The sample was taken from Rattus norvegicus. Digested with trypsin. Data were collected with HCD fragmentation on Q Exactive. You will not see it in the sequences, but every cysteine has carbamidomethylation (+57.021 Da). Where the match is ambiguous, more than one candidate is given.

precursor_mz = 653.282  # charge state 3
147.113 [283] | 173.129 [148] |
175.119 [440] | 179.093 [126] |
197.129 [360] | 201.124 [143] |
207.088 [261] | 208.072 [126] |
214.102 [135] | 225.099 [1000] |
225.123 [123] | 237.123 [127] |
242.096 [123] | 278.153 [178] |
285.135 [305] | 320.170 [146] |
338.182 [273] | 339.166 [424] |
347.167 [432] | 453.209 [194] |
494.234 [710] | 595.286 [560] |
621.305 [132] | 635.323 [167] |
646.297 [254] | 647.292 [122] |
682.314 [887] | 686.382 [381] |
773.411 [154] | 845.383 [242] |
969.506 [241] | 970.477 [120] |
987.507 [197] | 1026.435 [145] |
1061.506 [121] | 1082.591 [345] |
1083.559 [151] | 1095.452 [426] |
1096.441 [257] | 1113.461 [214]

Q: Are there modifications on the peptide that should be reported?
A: Yep: cyclisation to pyroglutamate on the N-terminus.

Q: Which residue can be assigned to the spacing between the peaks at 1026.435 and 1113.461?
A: The interval measures 87.026 and matches serine (S), residue mass 87.032.

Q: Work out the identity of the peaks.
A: 175.119 (y1) | 347.167 (y3) | 494.234 (y4) | 595.286 (y5) | 682.314 (y6) | 845.383 (y7) | 225.123 (b2) | 339.166 (b3) | 1026.435 (b9) | 1113.461 (b10) | 1095.452 (b10-H2O) | 1096.441 (b10-NH3) | 197.129 (a2) | 207.088 (HS-H2O internal) | 225.099 (HS internal)

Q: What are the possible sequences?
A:
- [Gln->pyro-Glu]-QLNYQHSDGSYSTFGDR	secure, 99%

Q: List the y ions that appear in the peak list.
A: y1, y3, y4, y5, y6 and y7.

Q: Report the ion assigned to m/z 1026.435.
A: m/z: 1026.435 | Ion: b9 | Description: the first 9 residues (QLNYQHSDG), charge 1+

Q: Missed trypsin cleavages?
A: No, none.

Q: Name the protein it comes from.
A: Alpha-1-macroglobulin (A1m, Q63041), residues 1029 to 1045; it is shared, with other genes numbering 1.